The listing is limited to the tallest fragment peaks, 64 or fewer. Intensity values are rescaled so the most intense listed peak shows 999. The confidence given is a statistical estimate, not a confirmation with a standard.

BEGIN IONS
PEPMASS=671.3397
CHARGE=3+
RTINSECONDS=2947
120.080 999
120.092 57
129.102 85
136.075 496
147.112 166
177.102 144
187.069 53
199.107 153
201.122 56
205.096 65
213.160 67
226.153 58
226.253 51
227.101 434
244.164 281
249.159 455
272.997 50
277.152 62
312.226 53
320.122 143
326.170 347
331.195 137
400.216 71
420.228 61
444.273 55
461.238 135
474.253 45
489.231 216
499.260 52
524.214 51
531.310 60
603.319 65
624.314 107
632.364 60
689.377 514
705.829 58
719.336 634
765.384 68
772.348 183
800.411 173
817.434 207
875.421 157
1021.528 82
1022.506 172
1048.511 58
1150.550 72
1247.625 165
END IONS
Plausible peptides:
1. YLPEVYPEGFQGTSLSPK | very strong
Calculated monoisotopic mass: 2010.9939 Da; Explained intensity: 73%; From protein: Propionyl-CoA carboxylase alpha chain, mitochondrial (pcca-1, Q19842); Taxon: Caenorhabditis elegans; Observed mass: 2010.997 Da; Residues whose order the peaks leave open: Y1-L2, P3-Y6, P7-E8
Peak assignments: 120.080: immonium F | 129.102: y1-18 | 136.075: immonium Y | 147.112: y1 | 177.102: int GF-28 | 187.069: int EG | 199.107: int PE-28 | 201.122: int SL | 205.096: int GF | 226.153: y2-18 | 227.101: int PE | 244.164: y2 | 249.159: a2 | 277.152: b2 | 326.170: int PEV | 331.195: y3 | 400.216: y8-18^2 | 444.273: y4 | 489.231: int PEVY | 531.310: y5 | 624.314: y12^2 | 632.364: y6 | 689.377: y7 | 765.384: b6 | 800.411: y8-17 | 817.434: y8 | 1021.528: y10 | 1048.511: b9 | 1247.625: y12

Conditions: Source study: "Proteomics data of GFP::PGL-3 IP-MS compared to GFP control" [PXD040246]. The analysed material came from Caenorhabditis elegans. Experimental condition: material: embryos; treatment: heat stress (26 °C); extract: GFP-Trap immunoprecipitation. Digestion enzyme: trypsin. Tandem mass spectra were obtained on Orbitrap Exploris 480 by means of HCD fragmentation.